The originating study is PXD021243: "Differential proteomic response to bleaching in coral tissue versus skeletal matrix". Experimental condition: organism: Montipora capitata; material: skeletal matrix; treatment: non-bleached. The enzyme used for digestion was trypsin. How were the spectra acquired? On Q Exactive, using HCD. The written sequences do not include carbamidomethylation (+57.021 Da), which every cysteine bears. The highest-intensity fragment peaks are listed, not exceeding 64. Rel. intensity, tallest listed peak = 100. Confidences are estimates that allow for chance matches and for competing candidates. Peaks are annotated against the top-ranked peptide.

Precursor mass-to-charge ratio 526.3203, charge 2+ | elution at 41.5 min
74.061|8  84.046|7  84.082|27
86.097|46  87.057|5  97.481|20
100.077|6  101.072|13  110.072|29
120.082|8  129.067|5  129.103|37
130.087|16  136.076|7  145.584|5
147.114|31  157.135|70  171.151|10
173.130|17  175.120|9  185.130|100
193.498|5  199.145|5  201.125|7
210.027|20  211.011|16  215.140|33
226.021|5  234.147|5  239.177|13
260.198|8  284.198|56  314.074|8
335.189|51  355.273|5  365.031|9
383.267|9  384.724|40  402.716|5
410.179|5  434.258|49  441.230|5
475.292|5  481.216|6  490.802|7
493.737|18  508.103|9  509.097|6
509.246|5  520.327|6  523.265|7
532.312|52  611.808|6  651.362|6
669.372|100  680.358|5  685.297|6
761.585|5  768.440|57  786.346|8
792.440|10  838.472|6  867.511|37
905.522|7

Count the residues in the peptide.
The peptide is 10 residues long.

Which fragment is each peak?
y1 +K 147.114
y2 +L 260.198
y4 +SQ 475.292
y5 +G 532.312
y6 +H 669.372
y6^2 335.189
y7 +V 768.440
y7^2 384.724
y8 +V 867.511
y8^2 434.258
y9^2 +I 490.802
b2 +AI 185.130
b3 +V 284.198
b4 +V 383.267
b5 +H 520.327
b8 +GSQ 792.440
b9 +L 905.522
y1-H2O 129.103
y1-NH3 130.087
y6-H2O 651.362
a2 157.135
a4 355.273
internal-VV-CO 171.151
internal-VV 199.145
internal-HGSQ 410.179
imm. Q-NH3 84.046
imm. K-NH3 84.082
imm. L/I 86.097
imm. Q 101.072
imm. H 110.072

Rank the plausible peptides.
1) AIVVHGSQLK - firm, 99%

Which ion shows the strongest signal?
For m/z 669.372, the assignment is y6: the last 6 residues (HGSQLK), charge 1+.

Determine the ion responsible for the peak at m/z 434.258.
m/z 434.258 is assigned as y8^2, that is, the last 8 residues (VVHGSQLK), charge 2+.

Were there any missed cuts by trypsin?
No missed sites.

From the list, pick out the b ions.
b2, b3, b4, b5, b8 and b9.